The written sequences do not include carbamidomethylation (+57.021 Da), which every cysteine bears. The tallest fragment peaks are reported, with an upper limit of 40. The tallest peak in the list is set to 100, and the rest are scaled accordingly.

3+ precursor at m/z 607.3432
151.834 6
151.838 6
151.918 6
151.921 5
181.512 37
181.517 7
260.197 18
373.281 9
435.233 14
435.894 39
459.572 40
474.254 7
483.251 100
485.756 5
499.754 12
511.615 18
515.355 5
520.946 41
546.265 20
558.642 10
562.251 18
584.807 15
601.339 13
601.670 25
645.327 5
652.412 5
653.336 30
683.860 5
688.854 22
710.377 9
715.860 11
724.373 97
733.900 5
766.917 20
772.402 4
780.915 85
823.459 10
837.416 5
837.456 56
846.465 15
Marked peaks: 260.20 (y2), 373.28 (y3), 515.36 (y5), 652.41 (y6), 435.23 (b7++), 499.75 (b8++), 584.81 (b10++), 653.34 (b11++), 688.85 (b12++), 724.37 (b13++), 780.92 (b14++), 837.46 (b15++), 715.86 (b13-NH3++), 772.40 (b14-NH3++), 601.34 (p-H2O+++), 601.67 (p-NH3+++)
Call: AQRLERDEAVHAALLK
Confidence: secure
Not ruled out: none
Calculated mass: 1819.0064 Da | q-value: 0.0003

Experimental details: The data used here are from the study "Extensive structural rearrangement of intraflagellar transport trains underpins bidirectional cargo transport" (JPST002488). The specimen is from Chlamydomonas reinhardtii. Sample details: strain: CC-4422 (dhc1b-3, mt+); genotype: dhc1b-3 temperature-sensitive dynein-2 heavy chain mutant; material: cilia; treatment: 34 °C for 10 hours, in situ DSSO cross-linking; medium: Tris-acetate-phosphate (TAP); extract: DSSO cross-linked peptides, size exclusion chromatography fraction; fraction: SEC B12. Enzyme: trypsin. Mass spectrometer: Orbitrap Eclipse.